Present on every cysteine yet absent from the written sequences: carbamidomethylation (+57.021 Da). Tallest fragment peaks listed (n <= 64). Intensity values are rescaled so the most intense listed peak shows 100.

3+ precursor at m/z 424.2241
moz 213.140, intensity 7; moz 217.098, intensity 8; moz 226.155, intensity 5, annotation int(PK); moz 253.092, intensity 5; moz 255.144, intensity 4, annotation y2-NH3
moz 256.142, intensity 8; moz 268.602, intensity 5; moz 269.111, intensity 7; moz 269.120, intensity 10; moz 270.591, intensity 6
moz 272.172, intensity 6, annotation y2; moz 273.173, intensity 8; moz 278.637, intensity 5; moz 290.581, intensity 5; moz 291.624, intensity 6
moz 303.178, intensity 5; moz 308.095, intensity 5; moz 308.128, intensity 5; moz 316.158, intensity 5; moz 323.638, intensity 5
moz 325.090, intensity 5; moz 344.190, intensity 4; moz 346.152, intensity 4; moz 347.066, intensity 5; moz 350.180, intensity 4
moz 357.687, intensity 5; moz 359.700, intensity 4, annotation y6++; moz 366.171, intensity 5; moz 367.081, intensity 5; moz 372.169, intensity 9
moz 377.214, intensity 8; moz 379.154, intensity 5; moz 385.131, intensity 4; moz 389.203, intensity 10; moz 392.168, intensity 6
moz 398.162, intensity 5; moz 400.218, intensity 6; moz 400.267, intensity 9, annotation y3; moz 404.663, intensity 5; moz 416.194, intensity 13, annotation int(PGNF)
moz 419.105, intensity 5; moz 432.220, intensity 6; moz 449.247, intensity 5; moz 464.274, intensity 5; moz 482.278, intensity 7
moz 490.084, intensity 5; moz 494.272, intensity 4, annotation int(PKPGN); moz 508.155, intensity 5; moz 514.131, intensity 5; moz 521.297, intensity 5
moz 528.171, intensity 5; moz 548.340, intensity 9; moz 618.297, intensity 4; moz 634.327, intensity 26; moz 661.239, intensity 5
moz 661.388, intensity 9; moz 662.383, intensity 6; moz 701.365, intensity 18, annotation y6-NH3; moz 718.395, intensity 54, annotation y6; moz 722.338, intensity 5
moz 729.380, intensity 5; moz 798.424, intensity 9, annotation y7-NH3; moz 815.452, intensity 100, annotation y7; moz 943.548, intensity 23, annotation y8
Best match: DDPKPGNFKPR
ID confidence: almost certain
Also possible: -
Calculated monoisotopic mass: 1269.6466 Da; Share of listed intensity explained: 44%; Backbone bonds with an ion: 5 of 10; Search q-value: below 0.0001; Protein: Aminopeptidase N (CCNA_02281, A0A0H3C9F4); Location: 449-459; Protein's organism: Caulobacter vibrioides; Observed mass: 1269.650 Da; Order not fixed by the main ion series: D1-P3, G6-F8, P10-R11

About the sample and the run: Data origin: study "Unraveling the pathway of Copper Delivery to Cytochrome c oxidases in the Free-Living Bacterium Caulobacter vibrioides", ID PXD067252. This sample is of Caulobacter vibrioides NA1000 origin. Digestion: trypsin. Measured on timsTOF Pro.